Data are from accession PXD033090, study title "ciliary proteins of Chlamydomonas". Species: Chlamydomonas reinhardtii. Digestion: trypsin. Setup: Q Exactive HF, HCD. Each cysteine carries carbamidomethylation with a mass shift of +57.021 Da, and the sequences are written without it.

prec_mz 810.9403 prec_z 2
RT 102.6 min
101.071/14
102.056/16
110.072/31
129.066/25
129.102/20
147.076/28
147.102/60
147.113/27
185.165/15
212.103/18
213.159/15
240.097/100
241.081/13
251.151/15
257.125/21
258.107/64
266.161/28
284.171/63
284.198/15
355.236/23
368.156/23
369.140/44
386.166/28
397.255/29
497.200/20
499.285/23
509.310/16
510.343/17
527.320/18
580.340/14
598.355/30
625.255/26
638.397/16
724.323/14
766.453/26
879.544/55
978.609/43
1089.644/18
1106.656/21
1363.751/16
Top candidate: EQEQQVLQQLLHK
Confidence in the match: 98%
Not ruled out: none
Precursor mass error: +1.8 ppm
Intensity explained: 78%
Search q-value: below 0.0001
Source protein: IQ motif and ubiquitin-like domain-containing protein (CHLRE_12g502000v5, A0A2K3D359)
Location: 494-506
Species: Chlamydomonas reinhardtii
Order not fixed by the main ion series: E1-Q2, E3-Q4
Peaks accounted for: 101.071 -> imm Q | 102.056 -> a1 | 110.072 -> imm H | 129.102 -> y1-H2O | 147.113 -> y1 | 185.165 -> int VL-CO | 213.159 -> int VL | 240.097 -> b2-H2O | 241.081 -> b2-NH3 | 251.151 -> int LH | 257.125 -> int QQ | 258.107 -> b2 | 266.161 -> y2-H2O | 284.171 -> y2 | 355.236 -> int QLL | 368.156 -> int QEQ-H2O | 369.140 -> b3-H2O | 386.166 -> int QEQ | 397.255 -> y3 | 497.200 -> b4-H2O | 510.343 -> y4 | 625.255 -> b5-H2O | 638.397 -> y5 | 724.323 -> b6-H2O | 766.453 -> y6 | 879.544 -> y7 | 978.609 -> y8 | 1089.644 -> y9-NH3 | 1106.656 -> y9 | 1363.751 -> y11